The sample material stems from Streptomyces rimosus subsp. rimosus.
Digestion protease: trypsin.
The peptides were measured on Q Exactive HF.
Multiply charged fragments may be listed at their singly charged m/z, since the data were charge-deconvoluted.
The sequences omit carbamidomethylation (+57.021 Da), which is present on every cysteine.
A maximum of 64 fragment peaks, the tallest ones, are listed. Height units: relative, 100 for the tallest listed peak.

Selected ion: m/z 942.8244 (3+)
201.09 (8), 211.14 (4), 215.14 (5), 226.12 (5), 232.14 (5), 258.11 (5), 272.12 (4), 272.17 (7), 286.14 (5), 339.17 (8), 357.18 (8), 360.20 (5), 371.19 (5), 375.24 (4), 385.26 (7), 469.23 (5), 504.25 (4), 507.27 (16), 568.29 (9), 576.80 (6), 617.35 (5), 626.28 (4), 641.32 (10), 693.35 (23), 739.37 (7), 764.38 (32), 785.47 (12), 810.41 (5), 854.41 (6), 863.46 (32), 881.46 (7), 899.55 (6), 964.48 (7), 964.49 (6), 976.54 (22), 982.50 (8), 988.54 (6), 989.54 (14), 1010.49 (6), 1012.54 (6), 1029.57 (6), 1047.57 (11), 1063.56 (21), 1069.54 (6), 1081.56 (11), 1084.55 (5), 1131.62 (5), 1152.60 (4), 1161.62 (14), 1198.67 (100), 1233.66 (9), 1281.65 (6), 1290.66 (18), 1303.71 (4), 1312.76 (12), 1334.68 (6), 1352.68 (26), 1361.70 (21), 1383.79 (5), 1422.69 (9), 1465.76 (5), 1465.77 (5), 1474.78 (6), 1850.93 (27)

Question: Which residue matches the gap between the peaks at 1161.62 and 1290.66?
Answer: Delta = 129.04; match: glutamate (E) (residue mass 129.04).

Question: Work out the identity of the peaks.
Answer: 232.14 y2 +GR, 360.20 y3 +Q, 507.27 y4 +F, 693.35 y5 +W, 764.38 y6 +A, 863.46 y7 +V, 976.54 y8 +I, 1047.57 y9 +A, 1161.62 y10 +N, 1290.66 y11 +E, 1361.70 y12 +A, 1474.78 y13 +L, 626.28 b5, 739.37 b6 +I, 810.41 b7 +A, 881.46 b8 +A, 982.50 b9 +T, 1081.56 b10 +V, 1152.60 b11 +A, 576.80 b11^2+, 1281.65 b12 +E, 641.32 b12^2+, 1352.68 b13 +A, 1465.77 b14 +L, 1850.93 b18, 964.49 y18-H2O^2+, 964.48 b9-H2O, 1063.56 b10-H2O, 568.29 b11-NH3^2+, 1334.68 b13-H2O, 201.09 AE internal, 226.12 PQ internal, 272.12 AEA internal, 357.18 QDI internal, 371.19 DIAA internal

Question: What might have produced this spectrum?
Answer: ERPQDIAATVAEALAENAIVAWFQGR
Posterior probability: 0.99